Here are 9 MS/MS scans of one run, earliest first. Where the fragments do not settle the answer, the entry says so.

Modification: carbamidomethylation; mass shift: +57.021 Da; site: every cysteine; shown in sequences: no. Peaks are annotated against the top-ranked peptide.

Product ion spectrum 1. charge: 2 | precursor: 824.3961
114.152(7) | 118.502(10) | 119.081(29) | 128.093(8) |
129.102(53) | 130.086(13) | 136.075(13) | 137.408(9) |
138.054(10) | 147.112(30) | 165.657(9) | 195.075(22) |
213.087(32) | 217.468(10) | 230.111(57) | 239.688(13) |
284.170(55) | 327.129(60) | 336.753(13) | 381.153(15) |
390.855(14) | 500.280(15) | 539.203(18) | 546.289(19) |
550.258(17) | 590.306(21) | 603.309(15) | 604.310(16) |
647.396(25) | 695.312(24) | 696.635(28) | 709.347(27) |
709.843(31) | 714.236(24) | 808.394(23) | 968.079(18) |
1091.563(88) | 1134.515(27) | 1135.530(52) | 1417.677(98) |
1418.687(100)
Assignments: {"y1-H2O": 129.102, "y1-NH3": 130.086, "y1": 147.112, "b2-NH3": 213.087, "b2": 230.111, "y2": 284.170, "internal-PDN": 327.129, "b5-NH3": 539.203, "y9++": 546.289, "y10++": 603.309, "y5": 647.396, "internal-PDMTHL": 695.312, "y12++": 709.347, "y12++ 13C": 709.843, "y9": 1091.563, "y12": 1417.677, "y12 13C": 1418.687}
Top candidate: TQPDNPDMTHLIHK isolated at M+1 (leaning); else TQPDN(+0.98)PDMTHLIHK (doubtful)
Species: Mytilus edulis; Measured neutral mass: 1646.778 Da (M+1 peak)

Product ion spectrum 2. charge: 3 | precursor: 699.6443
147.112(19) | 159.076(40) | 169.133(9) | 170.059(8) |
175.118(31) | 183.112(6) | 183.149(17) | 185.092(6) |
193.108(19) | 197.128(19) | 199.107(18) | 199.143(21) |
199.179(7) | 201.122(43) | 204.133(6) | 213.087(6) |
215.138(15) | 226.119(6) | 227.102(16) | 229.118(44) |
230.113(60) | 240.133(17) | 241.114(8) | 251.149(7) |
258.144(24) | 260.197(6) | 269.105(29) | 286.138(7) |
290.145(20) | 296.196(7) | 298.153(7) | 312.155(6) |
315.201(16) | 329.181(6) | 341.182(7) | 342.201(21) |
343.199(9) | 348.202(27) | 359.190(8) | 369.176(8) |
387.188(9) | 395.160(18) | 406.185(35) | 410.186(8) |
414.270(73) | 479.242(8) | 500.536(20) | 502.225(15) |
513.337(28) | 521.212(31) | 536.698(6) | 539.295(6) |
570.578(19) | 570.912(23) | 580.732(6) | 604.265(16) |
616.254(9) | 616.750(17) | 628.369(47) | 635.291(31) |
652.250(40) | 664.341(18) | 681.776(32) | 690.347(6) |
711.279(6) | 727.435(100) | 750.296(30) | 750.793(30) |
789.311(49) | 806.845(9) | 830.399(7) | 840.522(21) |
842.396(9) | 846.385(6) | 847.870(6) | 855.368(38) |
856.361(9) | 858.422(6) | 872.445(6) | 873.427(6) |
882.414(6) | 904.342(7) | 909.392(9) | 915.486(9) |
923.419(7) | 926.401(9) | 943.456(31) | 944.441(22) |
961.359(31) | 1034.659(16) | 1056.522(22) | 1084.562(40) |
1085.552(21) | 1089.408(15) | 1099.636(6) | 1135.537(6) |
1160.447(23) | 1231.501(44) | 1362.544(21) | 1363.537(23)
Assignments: {"y1": 175.118, "a3": 258.144, "b3": 286.138, "internal-PLH": 348.202, "a4": 359.190, "b4-H2O": 369.176, "b4": 387.188, "y6++": 395.160, "y3": 406.185, "internal-PLHM": 479.242, "y4": 521.212, "y9-NH3++": 536.698, "y10++": 580.732, "y16+++": 604.265, "y11++": 616.254, "y11++ 13C": 616.750, "y5": 652.250, "y12++": 681.776, "y13++": 750.296, "y13++ 13C": 750.793, "y6": 789.311, "y14++": 806.845, "y15++": 855.368, "y7": 904.342, "y8": 961.359, "y9": 1089.408, "b11": 1135.537, "y10": 1160.447, "y11": 1231.501, "y12": 1362.544, "y12 13C": 1363.537}
Top candidate: N(+0.98)GLTPLHMAAQGDHMDCAR isolated at M+1 (fairly confident)
Modified residues: deamidation on N1; Monoisotopic mass: 2094.9034 Da; Matched intensity: 35%; Species: Mytilus edulis; Measured neutral mass: 2095.911 Da (M+1 peak)

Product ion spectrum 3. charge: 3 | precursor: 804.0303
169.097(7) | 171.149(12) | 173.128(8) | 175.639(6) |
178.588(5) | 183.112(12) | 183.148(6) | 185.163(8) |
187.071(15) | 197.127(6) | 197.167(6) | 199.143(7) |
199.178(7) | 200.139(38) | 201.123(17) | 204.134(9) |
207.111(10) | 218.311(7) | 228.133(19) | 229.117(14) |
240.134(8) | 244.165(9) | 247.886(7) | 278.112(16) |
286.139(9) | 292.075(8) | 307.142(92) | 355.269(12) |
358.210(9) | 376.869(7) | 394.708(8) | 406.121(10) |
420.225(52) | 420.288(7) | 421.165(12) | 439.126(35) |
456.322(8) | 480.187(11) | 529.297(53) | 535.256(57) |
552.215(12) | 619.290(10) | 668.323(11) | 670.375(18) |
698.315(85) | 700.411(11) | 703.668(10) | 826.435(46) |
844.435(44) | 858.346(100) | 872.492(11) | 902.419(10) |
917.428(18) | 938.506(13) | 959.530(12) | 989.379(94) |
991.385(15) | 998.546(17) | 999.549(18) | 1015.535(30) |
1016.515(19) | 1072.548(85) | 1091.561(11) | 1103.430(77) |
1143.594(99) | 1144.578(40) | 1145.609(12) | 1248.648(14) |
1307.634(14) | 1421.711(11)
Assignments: {"internal-SL-CO": 173.128, "internal-SL-H2O": 183.112, "internal-EG": 187.071, "internal-SL": 201.123, "internal-LD": 229.117, "internal-YN": 278.112, "internal-MC": 292.075, "y2": 307.142, "b3": 355.269, "internal-NMC": 406.121, "y3": 420.225, "y6-NH3++": 421.165, "internal-CYD": 439.126, "internal-AYNM": 480.187, "y4": 535.256, "y8++": 552.215, "b6": 670.375, "y5": 698.315, "b8-H2O": 826.435, "b8": 844.435, "y6": 858.346, "y7": 989.379, "b10": 1072.548, "y8": 1103.430, "b11": 1143.594}
Top candidate: KIIEGESSLDAYNMCYDLCK isolated at M+1 (confident)
Modified residues: only the fixed ones; Monoisotopic mass: 2408.0698 Da; Matched intensity: 64%; Species: Mytilus edulis; Measured neutral mass: 2409.069 Da (M+1 peak)

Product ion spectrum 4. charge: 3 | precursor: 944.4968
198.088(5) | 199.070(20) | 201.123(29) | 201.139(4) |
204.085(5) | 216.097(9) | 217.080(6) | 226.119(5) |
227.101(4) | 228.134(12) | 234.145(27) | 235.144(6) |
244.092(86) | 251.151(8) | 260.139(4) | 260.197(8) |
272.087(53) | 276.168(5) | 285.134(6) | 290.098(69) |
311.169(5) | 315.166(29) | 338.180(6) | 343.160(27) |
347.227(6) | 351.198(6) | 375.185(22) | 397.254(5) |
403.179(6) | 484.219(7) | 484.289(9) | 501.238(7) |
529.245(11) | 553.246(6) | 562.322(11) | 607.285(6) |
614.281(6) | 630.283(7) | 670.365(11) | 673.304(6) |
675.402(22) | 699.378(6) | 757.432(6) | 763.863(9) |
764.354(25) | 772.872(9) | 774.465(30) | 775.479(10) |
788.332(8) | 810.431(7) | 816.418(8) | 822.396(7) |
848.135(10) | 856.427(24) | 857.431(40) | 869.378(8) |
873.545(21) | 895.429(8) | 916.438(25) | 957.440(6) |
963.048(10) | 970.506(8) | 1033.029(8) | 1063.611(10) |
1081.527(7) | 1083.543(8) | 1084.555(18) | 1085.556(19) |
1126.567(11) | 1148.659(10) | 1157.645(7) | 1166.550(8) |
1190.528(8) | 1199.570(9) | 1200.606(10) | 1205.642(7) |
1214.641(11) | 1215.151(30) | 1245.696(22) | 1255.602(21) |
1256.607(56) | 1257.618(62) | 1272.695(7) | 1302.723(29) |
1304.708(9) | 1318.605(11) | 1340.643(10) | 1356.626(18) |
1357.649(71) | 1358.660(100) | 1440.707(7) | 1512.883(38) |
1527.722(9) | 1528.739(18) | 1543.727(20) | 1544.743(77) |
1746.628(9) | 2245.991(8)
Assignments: {"y2": 234.145, "b3-H2O": 272.087, "b3": 290.098, "internal-SLH": 338.180, "y3": 347.227, "a4": 375.185, "b4": 403.179, "y5": 562.322, "y6": 675.402, "y7-NH3": 757.432, "y7": 774.465, "y8": 873.545, "y18++": 963.048, "b22-NH3++": 1126.567, "y11": 1148.659, "b11": 1190.528, "y23-H2O++": 1205.642, "y23++": 1214.641, "y23++ 13C": 1215.151, "y12": 1245.696, "y13": 1302.723, "b12": 1318.605, "y15": 1512.883, "b14": 1528.739}
Top candidate: SSDIN(+0.98)GMSLHFKPIGPSSTVVLNTLSK isolated at M+1 (fairly confident)
Modified residues: deamidation on N5; Monoisotopic mass: 2829.4582 Da; Matched intensity: 29%; Species: Mytilus edulis; Measured neutral mass: 2830.469 Da (M+1 peak)

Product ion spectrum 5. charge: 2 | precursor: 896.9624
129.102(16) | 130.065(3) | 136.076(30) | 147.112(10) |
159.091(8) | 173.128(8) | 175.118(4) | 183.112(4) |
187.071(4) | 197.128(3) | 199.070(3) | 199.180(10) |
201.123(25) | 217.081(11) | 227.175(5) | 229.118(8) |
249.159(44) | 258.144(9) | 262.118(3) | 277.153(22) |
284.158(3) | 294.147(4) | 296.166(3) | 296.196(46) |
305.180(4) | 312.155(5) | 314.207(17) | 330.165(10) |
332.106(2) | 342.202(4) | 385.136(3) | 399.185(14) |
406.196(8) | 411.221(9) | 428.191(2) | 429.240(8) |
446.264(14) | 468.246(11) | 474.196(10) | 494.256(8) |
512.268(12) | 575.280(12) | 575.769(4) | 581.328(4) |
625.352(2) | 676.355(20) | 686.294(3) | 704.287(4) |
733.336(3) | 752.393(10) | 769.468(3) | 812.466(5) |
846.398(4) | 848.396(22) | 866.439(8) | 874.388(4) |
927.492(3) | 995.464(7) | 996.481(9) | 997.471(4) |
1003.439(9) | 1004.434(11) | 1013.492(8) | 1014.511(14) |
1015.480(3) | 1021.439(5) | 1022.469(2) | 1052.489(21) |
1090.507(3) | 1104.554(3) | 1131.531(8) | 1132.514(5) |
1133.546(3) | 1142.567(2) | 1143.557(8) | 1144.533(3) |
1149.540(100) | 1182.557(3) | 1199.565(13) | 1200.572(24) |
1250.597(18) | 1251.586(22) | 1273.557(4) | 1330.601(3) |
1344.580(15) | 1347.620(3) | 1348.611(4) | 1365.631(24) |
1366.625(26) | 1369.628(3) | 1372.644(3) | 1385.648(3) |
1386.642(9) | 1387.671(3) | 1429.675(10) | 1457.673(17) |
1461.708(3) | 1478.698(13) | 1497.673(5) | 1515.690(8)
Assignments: {"y1-H2O": 129.102, "y1": 147.112, "a2": 173.128, "b2-H2O": 183.112, "internal-EG": 187.071, "internal-N(+0.98)T-H2O": 199.070, "internal-II-CO": 199.180, "b2": 201.123, "internal-N(+0.98)T": 217.081, "internal-II": 227.175, "internal-IN(+0.98)": 229.118, "y2-H2O": 258.144, "internal-GFG": 262.118, "b3-H2O": 296.196, "internal-IN(+0.98)T-H2O": 312.155, "b3": 314.207, "internal-IN(+0.98)T": 330.165, "internal-IIN(+0.98)": 342.202, "y4-NH3": 429.240, "y4": 446.264, "internal-PGFGD": 474.196, "y11++": 575.280, "b6-H2O": 625.352, "y6": 676.355, "y8": 848.396, "b9-NH3": 927.492, "y9": 995.464, "y10": 1052.489, "y11-H2O": 1131.531, "y11-NH3": 1132.514, "y11": 1149.540, "b12-NH3": 1200.572, "y12": 1250.597, "y13-H2O": 1347.620, "y13-NH3": 1348.611, "y13": 1365.631, "y13 13C": 1366.625, "b14-H2O": 1385.648, "b14-NH3": 1386.642, "y14": 1478.698}
Top candidate: LSIIN(+0.98)TPGFGDTEGLEK isolated at M+1 (fairly confident)
Modified residues: deamidation on N5; Monoisotopic mass: 1790.8938 Da; Matched intensity: 55%; Species: Mytilus edulis; Measured neutral mass: 1791.910 Da (M+1 peak)

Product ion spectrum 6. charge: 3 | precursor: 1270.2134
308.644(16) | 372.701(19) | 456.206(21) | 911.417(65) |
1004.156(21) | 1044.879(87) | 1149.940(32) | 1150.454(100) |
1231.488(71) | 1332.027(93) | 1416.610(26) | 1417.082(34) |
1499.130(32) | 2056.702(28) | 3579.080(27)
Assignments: {"y6++": 456.206, "y6": 911.417, "y16++": 1044.879, "y18++": 1149.940, "y19++": 1231.488, "y23++": 1416.610}
Top candidate: VLDQIDEYGISIYPLPDCDSDEDEDYREQCR isolated at M+1 (tentative)
Measured neutral mass: 3807.618 Da (M+1 peak)

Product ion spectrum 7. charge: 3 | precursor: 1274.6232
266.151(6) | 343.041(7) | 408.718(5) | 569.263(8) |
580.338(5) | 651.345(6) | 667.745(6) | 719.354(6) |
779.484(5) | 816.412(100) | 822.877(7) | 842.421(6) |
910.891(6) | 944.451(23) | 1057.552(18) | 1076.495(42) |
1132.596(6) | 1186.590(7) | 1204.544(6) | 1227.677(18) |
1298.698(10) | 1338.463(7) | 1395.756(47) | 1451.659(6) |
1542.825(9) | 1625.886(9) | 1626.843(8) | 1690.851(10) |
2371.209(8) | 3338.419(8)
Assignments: {"internal-PPA": 266.151, "y6++": 408.718, "b5": 569.263, "y5": 719.354, "y6": 816.412, "y8": 1057.552, "y10": 1227.677, "y11": 1298.698, "y12": 1395.756, "y13": 1542.825, "y20": 2371.209}
Top candidate: WSTPPATVNAFYDPQTNQIM(+15.99)FPAGILQPPFYHR isolated at M+1 (doubtful); else WSTPPATVNAFYDPQTN(+0.98)QIM(+15.99)FPAGILQPPFYHR (doubtful); else WSTPPATVN(+0.98)AFYDPQTNQIM(+15.99)FPAGILQPPFYHR (doubtful); else WSTPPATVNAFYDPQTNQ(+0.98)IM(+15.99)FPAGILQPPFYHR (doubtful)
Measured neutral mass: 3820.848 Da (M+1 peak)

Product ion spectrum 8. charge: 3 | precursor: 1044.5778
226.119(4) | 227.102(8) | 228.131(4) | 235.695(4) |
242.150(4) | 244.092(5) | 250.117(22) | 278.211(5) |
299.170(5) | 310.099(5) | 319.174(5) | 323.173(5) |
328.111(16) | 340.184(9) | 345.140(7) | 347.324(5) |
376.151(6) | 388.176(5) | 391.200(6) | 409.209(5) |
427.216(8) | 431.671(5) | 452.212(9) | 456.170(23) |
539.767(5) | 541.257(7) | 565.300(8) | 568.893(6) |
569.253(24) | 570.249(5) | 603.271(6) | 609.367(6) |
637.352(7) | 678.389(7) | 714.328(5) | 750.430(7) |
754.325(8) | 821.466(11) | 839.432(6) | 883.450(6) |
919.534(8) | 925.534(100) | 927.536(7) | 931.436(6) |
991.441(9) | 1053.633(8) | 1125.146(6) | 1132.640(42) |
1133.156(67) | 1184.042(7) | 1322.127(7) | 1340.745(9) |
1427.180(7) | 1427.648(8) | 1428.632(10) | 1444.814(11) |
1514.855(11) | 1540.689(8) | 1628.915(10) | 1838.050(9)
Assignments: {"b3": 299.170, "internal-PDD": 328.111, "internal-LPE": 340.184, "internal-PELS": 427.216, "internal-PPQE": 452.212, "internal-PDDQ": 456.170, "internal-PDDQL": 569.253, "internal-PELSPL": 637.352, "b7": 754.325, "y16++": 919.534, "y8": 925.534, "y9": 1053.633, "y20++": 1132.640, "y13": 1514.855, "y16": 1838.050}
Top candidate: ALNPDDQLPELSPLIANYLKPPQEIITK isolated at M+1 (fairly confident)
Modified residues: none; Monoisotopic mass: 3129.6962 Da; Matched intensity: 44%; Species: Mytilus edulis; Measured neutral mass: 3130.712 Da (M+1 peak)

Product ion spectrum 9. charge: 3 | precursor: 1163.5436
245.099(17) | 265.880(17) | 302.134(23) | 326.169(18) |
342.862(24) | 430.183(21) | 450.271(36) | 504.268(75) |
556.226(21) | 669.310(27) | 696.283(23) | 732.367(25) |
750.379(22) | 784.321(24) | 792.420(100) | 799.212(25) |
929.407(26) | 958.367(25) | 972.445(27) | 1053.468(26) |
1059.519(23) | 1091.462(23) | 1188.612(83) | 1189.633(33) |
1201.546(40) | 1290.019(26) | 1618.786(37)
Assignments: {"b3": 302.134, "internal-PVE": 326.169, "y4": 504.268, "internal-PVEDD": 556.226, "internal-PVEDDI": 669.310, "y6": 732.367, "y17-H2O++": 972.445, "y10": 1188.612, "b11": 1201.546, "y14": 1618.786}
Top candidate: TEAWDGKDGQLPVEDDIDLSDVELDDLKDEL isolated at M+1 (tentative)
Measured neutral mass: 3487.609 Da (M+1 peak)

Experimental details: The biological material was derived from Mytilus edulis. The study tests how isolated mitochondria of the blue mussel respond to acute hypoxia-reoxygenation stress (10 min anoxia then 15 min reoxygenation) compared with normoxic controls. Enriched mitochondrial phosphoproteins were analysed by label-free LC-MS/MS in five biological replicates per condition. Conditions of this sample: material: digestive gland mitochondria; extract: phosphoprotein enrichment; treatment: hypoxia-reoxygenation (10 min anoxia, 15 min reoxygenation). Cleaved with trypsin. The experiment used Q Exactive as its mass spectrometer.